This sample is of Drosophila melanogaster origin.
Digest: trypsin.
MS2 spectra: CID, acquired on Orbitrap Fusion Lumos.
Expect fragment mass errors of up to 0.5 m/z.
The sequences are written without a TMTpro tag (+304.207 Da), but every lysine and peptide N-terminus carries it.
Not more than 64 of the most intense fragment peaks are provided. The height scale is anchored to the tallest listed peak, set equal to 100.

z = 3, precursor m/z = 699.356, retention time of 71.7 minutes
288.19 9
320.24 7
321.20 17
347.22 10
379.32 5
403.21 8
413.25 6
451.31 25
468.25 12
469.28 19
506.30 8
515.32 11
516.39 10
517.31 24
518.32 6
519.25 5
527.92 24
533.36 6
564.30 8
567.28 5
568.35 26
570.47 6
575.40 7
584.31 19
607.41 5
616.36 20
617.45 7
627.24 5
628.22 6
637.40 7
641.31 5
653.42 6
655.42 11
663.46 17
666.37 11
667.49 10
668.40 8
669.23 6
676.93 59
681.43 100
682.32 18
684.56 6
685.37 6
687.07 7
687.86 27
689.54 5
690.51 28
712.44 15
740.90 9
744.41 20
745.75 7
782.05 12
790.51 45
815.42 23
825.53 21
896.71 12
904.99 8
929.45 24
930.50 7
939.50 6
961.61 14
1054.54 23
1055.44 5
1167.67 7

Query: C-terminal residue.
Arginine [R].

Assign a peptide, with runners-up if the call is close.
DYEINDLNAQVNDLR (prob. 99%)

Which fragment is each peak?
ion	m/z
y2	288.19
y3	403.21
y4	517.31
y5	616.36
y6	744.41
y7	815.42
y8	929.45
b3	712.44
b4	825.53
b5	939.50
b6	1054.54
b6²⁺	527.92
b7	1167.67
b7²⁺	584.31
b8²⁺	641.31
b9²⁺	676.93
b10²⁺	740.90
b11²⁺	790.51
b13²⁺	904.99
b14²⁺	961.61
y10-H2O²⁺	570.47
b7-H2O²⁺	575.40
y4 M+1	518.32
y5 M+1	617.45
y8 M+1	930.50
b6 M+1	1055.44